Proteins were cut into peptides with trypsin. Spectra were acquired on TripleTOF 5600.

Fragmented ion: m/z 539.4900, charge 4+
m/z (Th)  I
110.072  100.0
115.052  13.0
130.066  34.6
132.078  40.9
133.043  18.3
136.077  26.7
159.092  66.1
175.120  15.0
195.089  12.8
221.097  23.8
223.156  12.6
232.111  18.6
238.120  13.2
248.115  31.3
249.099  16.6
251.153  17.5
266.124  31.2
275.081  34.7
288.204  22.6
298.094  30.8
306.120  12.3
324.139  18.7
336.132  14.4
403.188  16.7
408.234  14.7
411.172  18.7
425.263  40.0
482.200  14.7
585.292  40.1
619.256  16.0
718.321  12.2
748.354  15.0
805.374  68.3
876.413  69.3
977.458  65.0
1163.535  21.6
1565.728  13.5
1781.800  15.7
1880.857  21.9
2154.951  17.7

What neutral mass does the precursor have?
2153.931 Da. Working: subtract the proton mass 1.00728 from the m/z, then multiply by 4.

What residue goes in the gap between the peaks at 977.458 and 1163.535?
The step is 186.077; tryptophan (W) has residue mass 186.079 and matches it.

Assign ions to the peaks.
110.072 -> imm. H; 133.043 -> imm. C(cam); 136.077 -> imm. Y; 159.092 -> imm. W; 175.120 -> y1; 195.089 -> int HG; 266.124 -> int HGA; 275.081 -> b2; 288.204 -> y2; 298.094 -> int C(cam)H; 403.188 -> y6 2+; 408.234 -> y3-NH3; 425.263 -> y3; 585.292 -> y4; 748.354 -> y5; 805.374 -> y6; 876.413 -> y7; 977.458 -> y8; 1163.535 -> y9; 1565.728 -> y13; 1781.800 -> y15; 1880.857 -> y16

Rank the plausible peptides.
* NC(cam)VSEHGAHWTAGYC(cam)HLR: 0.99

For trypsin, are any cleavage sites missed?
No missed sites.